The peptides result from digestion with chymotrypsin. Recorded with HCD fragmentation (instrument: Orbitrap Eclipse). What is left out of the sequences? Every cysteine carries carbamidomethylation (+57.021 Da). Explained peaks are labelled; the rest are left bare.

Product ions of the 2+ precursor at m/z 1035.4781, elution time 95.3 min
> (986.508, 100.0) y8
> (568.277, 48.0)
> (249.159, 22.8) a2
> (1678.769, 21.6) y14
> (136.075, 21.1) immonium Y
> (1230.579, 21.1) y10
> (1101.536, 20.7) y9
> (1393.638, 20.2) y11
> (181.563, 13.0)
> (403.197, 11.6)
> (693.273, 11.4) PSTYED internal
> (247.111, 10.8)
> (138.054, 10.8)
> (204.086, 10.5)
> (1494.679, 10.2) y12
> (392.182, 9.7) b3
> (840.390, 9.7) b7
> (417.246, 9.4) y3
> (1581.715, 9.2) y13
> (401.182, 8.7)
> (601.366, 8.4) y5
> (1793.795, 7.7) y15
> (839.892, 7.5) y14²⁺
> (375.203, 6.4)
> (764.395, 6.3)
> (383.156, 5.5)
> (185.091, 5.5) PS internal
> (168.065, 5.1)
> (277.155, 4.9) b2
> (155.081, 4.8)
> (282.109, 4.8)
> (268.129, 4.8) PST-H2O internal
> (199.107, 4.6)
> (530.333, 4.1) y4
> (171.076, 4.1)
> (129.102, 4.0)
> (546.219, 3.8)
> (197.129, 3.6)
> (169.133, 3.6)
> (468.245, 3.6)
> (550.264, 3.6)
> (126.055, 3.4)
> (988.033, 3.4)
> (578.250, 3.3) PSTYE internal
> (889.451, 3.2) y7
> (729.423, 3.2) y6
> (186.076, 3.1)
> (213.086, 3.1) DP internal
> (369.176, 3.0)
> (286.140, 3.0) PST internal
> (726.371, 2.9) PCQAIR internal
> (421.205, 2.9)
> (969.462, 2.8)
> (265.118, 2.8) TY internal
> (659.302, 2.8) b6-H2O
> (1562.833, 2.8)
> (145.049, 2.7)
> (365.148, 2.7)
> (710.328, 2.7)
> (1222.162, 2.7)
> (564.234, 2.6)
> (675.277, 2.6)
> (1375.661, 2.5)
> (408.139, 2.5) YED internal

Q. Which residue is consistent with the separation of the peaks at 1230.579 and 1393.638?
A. The interval measures 163.059 and matches tyrosine (Y), residue mass 163.063.

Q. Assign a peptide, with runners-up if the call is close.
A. YIDPSTYEDPCQAIREL - 0.99